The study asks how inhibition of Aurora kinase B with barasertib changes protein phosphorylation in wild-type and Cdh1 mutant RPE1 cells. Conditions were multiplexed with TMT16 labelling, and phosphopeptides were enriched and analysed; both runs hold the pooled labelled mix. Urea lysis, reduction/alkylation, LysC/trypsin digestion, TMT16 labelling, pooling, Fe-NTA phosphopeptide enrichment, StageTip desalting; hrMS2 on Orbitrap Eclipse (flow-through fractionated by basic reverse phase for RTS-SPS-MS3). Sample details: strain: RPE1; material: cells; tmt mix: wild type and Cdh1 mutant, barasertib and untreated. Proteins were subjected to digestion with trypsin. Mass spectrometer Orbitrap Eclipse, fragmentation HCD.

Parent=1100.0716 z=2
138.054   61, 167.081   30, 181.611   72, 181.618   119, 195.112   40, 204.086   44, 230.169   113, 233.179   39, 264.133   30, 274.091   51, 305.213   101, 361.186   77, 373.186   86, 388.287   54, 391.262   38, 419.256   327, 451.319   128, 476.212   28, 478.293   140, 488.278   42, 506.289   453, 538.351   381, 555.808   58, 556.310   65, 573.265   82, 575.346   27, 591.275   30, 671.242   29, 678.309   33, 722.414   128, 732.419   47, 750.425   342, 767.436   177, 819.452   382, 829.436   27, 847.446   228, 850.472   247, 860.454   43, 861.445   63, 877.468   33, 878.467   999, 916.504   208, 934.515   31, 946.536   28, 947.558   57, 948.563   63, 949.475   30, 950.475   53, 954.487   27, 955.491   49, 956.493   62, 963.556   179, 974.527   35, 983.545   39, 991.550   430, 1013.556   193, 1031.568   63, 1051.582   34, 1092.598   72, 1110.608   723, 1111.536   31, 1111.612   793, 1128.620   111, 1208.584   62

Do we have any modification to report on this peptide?
Yep: a TMTpro tag on the N-terminus, phosphorylation on S10 and a TMTpro tag on K14.

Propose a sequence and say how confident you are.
{"(+304.21)-NSPFQIPPPS(+79.97)PDSK(+304.21)": "almost certain, 99%"}

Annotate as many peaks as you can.
195.112 = int PP, 305.213 = cleaved tag, 373.186 = int PFQ, 391.262 = a1, 419.256 = b1, 451.319 = y1, 478.293 = a2, 488.278 = b2-H2O, 506.289 = b2, 538.351 = y2, 555.808 = y8-H3PO4^2+, 556.310 = y8-H3PO4^2+ M+1, 575.346 = a3, 671.242 = int PPPS(+79.97)PD, 732.419 = y4-H2O, 819.452 = y5-H3PO4, 850.472 = a5, 860.454 = b5-H2O, 861.445 = b5-NH3, 878.467 = b5, 916.504 = y6-H3PO4, 963.556 = a6, 974.527 = b6-NH3, 991.550 = b6, 1013.556 = y7-H3PO4, 1110.608 = y8-H3PO4, 1111.536 = y7, 1111.612 = y8-H3PO4 M+1, 1208.584 = y8

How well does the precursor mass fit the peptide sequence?
Calculation gives m/z 1100.0708, hence an error of +0.8 ppm.